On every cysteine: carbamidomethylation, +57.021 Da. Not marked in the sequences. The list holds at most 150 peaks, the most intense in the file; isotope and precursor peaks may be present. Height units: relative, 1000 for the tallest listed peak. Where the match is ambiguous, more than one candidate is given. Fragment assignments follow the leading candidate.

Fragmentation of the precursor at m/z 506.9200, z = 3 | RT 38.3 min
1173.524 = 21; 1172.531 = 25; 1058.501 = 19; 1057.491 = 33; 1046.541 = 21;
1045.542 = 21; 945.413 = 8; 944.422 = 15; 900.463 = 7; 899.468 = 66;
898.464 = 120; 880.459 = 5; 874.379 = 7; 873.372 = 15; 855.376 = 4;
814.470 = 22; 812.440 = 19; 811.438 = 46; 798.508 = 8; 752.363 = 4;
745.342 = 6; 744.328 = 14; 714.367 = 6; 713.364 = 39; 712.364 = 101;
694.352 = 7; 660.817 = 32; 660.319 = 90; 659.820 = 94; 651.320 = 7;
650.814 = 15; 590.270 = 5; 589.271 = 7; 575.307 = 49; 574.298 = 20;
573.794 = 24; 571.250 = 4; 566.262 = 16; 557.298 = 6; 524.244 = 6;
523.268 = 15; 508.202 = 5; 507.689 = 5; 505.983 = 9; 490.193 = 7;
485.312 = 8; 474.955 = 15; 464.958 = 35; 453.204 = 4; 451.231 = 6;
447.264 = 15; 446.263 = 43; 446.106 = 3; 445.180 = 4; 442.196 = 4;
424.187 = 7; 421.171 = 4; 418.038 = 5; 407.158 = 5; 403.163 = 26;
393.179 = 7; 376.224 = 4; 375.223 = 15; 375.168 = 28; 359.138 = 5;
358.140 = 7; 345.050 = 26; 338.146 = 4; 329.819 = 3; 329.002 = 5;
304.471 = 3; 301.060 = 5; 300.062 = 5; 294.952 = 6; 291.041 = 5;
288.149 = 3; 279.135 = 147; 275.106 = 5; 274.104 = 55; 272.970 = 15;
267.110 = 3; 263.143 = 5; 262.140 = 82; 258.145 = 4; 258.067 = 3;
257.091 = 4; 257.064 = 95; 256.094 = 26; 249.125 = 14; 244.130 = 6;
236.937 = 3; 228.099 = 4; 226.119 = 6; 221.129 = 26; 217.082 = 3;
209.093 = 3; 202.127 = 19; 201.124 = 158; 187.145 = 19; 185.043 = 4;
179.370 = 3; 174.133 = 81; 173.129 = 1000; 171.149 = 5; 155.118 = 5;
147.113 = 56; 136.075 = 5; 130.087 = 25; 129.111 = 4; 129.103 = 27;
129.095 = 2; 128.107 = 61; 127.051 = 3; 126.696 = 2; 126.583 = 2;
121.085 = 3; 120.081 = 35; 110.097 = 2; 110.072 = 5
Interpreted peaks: 147.113 -> y1 +K; 262.140 -> y2 +D; 375.223 -> y3 +I; 446.263 -> y4 +A; 575.307 -> y5 +E; 712.364 -> y6 +H; 811.438 -> y7 +V; 898.464 -> y8 +S; 1045.542 -> y9 +F; 523.268 -> y9^2; 573.794 -> y10^2 +T; 659.820 -> y12^2 +GD; 201.124 -> b2 +SI; 258.145 -> b3 +G; 129.103 -> y1-H2O; 130.087 -> y1-NH3; 244.130 -> y2-H2O; 557.298 -> y5-H2O; 694.352 -> y6-H2O; 880.459 -> y8-H2O; 650.814 -> y12-H2O^2; 173.129 -> a2; 217.082 -> internal-DT; 221.129 -> internal-TF-CO; 249.125 -> internal-TF; 256.094 -> internal-GDT-H2O; 267.110 -> internal-HE; 274.104 -> internal-GDT; 338.146 -> internal-HEA; 421.171 -> internal-GDTF; 451.231 -> internal-HEAI; 110.072 -> Imm-H; 120.081 -> Imm-F; 121.085 -> Imm-F iso1; 174.133 -> a2 iso1; 202.127 -> b2 iso1; 263.143 -> y2 iso1; 275.106 -> internal-GDT iso1; 376.224 -> y3 iso1; 447.264 -> y4 iso1; 574.298 -> y10^2 iso1; 651.320 -> y12-H2O^2 iso1; 660.319 -> y12^2 iso1; 660.817 -> y12^2 iso2; 713.364 -> y6 iso1; 714.367 -> y6 iso2; 812.440 -> y7 iso1; 899.468 -> y8 iso1; 1046.541 -> y9 iso1
Proposed sequence: SIGDTFSVHEAIDK, 99%
Formula: C66H103N17O24 | Theoretical neutral mass: 1517.7362 Da | Precursor error: +1.3 ppm | Matched intensity: 74% | Bond coverage: 12 of 13 | Observed mass: 1517.738 Da

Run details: The sample comes from Homo sapiens. How were the ions fragmented? By HCD.